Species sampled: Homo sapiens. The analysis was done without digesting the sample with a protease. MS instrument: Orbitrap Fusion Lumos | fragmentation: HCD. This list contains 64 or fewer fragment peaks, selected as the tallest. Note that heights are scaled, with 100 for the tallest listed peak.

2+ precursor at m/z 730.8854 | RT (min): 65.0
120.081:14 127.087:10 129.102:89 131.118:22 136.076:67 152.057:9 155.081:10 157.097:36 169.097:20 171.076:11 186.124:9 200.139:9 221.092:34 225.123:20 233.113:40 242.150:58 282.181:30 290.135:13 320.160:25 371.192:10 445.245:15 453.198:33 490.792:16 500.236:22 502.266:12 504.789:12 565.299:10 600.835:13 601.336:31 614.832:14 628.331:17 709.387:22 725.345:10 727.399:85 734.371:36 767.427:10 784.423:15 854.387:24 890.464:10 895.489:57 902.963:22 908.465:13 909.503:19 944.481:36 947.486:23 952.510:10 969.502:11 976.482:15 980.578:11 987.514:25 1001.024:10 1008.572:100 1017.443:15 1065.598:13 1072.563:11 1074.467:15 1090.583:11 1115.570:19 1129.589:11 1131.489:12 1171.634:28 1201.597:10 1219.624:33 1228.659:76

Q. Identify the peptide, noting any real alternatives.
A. LQEEKVPAIYGVD (near certain)

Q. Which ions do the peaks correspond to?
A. y2 (233.11); y3 (290.14); y4 (453.20); y7 (734.37); y10 (1090.58); y11 (1219.62); b2 (242.15); b3 (371.19); b4 (500.24); b5 (628.33); b6 (727.40); b8 (895.49); b9 (1008.57); b9++ (504.79); b10 (1171.63); b11 (1228.66); b11++ (614.83); y10-H2O (1072.56); b2-NH3 (225.12); b6-H2O (709.39); a9 (980.58); internal GV-CO (129.10); internal GV (157.10); internal PA (169.10); internal YG (221.09); internal PAI (282.18); internal YGV (320.16); internal PAIY (445.25); internal PAIYG (502.27); internal PAIYGV (601.34); imm Y (136.08)

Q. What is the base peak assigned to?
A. Assignment for m/z 1008.572: b9, i.e. the first 9 residues (LQEEKVPAI), charge 1+.

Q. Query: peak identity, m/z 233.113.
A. The signal at m/z 233.113 corresponds to y2, namely the last 2 residues (VD), charge 1+.

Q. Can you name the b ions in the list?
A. b2, b3, b4, b5, b6, b8, b9, b10 and b11.